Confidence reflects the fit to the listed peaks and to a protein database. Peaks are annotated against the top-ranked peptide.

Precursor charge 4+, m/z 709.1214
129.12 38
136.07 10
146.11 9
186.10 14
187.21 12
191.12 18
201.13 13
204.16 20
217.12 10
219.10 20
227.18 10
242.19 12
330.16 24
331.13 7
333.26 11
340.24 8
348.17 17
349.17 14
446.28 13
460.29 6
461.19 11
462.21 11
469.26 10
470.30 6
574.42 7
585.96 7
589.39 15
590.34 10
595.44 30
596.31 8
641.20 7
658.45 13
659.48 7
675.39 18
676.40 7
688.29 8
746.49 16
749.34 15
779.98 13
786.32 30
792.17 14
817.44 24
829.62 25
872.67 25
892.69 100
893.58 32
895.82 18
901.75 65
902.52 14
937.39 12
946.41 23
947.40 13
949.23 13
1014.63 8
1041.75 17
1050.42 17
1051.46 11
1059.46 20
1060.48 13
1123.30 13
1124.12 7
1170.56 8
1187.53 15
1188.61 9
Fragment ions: y16(2+) at 892.69; y24(3+) at 901.75; y1-18 at 129.12; y16(3+) at 595.44; y23(3+) at 872.67; y22(3+) at 829.62; y8 at 817.44; b3-18 at 330.16; y9 at 946.41; b2 at 219.10; y10 at 1059.46; y2 at 204.16; y6 at 675.39; a2 at 191.12; b3 at 348.17; y19(2+) at 1041.75; b9 at 1050.42; y7 at 746.49; y11 or y21(2+) at 1187.53; y20(3+) at 749.34; b5 at 589.39; y2-18 at 186.10; y20(2+) at 1123.30; y17(2+) at 949.23; y9 M+1 at 947.40; b2-18 at 201.13; y10 M+1 at 1060.48; y12(2+) or y6-17 at 658.45; y4 at 446.28; b8 at 937.39; b4 at 461.19; y3 at 333.26; b9 M+1 at 1051.46; b8(2+) at 469.26; Imm-Y at 136.07; y11-17 at 1170.56; y6 M+1 at 676.40
Candidate: MSELQYGKIPELEKQLEAATQLEGK, 99%
Theoretical neutral mass: 2832.4579 Da
Error: -0.5 ppm
Share of listed intensity explained: 71%
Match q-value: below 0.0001
Measured neutral mass: 2832.456 Da

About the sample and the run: The enzyme used for digestion was trypsin. The fragmentation method was HCD, and the measurements were made on Orbitrap Fusion. The fragment scans are low resolution (about ±0.5 m/z).